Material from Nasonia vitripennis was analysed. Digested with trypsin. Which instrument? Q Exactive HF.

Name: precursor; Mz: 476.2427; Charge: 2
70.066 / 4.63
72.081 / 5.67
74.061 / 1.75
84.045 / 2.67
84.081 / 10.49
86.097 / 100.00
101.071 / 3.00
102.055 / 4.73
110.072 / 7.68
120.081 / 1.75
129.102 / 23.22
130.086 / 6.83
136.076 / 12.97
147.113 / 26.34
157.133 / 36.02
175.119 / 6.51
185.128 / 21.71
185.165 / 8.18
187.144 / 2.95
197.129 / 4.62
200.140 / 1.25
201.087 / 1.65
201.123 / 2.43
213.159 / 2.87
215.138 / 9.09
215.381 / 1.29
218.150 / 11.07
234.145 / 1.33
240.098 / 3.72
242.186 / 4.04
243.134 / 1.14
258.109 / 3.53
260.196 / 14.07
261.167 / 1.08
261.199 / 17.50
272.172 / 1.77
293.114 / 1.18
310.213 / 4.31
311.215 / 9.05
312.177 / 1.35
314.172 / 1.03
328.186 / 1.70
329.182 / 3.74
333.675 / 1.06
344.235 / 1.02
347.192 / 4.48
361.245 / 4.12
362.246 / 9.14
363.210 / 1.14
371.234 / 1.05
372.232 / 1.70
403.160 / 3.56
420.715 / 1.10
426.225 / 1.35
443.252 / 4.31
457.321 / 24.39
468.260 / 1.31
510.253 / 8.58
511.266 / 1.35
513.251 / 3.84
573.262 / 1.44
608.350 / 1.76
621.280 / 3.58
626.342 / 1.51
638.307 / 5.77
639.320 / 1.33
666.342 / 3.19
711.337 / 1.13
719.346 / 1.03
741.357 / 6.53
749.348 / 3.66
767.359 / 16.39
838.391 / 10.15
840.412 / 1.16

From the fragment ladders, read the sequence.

The neutral mass of the precursor (m/z 476.2427, 2+) is 950.471 Da.

We read the y series from the C-terminus, starting from water plus a proton (19.018):
y1 147.113: +128.095 = K
y2 218.150: +71.037 = A
y3 347.192: +129.042 = E
y4 510.253: +163.061 = Y
y5 638.307: +128.054 = Q
y6 767.359: +129.052 = E
y7 838.391: +71.032 = A
End of the y ladder to MH+: 113.09 = L/I

Here is the b series, read from the N-terminus and starting from a proton (1.007):
b2 185.128: +184.121 = perhaps A + L/I (order unknown)
b3 314.172: +129.044 = E

Matched to LAEQYEAK, 950.471 Da calc. The mass differences alone cannot distinguish L from I.

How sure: 0.99
Ions assigned:
- y(1), 147.11
- y(2), 218.15
- y(3), 347.19
- y(4), 510.25
- y(5), 638.31
- y(6), 767.36
- y(7), 838.39
- b(2), 185.13
- b(3), 314.17
- y(1)-H2O, 129.10
- y(1)-NH3, 130.09
- y(2)-H2O, 200.14
- y(2)-NH3, 201.12
- y(3)-H2O, 329.18
- y(5)-NH3, 621.28
- y(6)-H2O, 749.35
- a(2), 157.13
- AE internal, 201.09
- EQ-H2O internal, 240.10
- EQ internal, 258.11
- YE internal, 293.11
- imm. E-H2O, 84.05
- imm. K-NH3, 84.08
- imm. L/I, 86.10
- imm. Q, 101.07
- imm. E, 102.06
- imm. Y, 136.08